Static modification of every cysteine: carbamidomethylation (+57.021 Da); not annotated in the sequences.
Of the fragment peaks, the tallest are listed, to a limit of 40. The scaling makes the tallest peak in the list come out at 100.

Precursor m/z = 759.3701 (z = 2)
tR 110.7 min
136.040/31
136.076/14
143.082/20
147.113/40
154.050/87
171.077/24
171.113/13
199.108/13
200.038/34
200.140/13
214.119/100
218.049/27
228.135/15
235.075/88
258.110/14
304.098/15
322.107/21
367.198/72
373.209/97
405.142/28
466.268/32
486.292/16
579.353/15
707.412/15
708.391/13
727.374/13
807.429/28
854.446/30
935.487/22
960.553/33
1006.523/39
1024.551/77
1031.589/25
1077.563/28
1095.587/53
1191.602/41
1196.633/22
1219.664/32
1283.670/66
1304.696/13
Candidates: {"SM[Oxidation]STAGLM[Oxidation]QLVGYK": 0.99}
PTMs: oxidation on M2 and oxidation on M8 | Chemical formula: C64H108N16O22S2 | Calculated mass: 1516.7266 Da | Backbone bonds with an ion: 10 of 13 | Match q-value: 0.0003 | From protein: Citrate synthase (CS, A0A8V1A0Y3) | Position in protein: 455-468 | Taxon: Gallus gallus | Residues the ladder does not order: S1-M2, G6-L7, G12-Y13
Explained peaks: y1 147.113; y3 367.198; y4 466.268; y5 579.353; y6 707.412; y7 854.446; y9 1024.551; y10 1095.587; y11 1196.633; y12 1283.670; b2 235.075; b3 322.107; y9-CH4SO 960.553; y10-CH4SO 1031.589; y12-CH4SO 1219.664; b2-CH4SO 171.077; b3-CH4SO 258.110; b3-H2O 304.098; b4-H2O 405.142; precursor-CH4SO++ 727.374; int. GL 171.113; imm(Y) 136.076

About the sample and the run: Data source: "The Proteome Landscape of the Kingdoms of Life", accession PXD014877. The sample: organism: Gallus gallus; fraction: high-pH fraction 7. The protease here was trypsin. Which instrument and fragmentation? Q Exactive and HCD.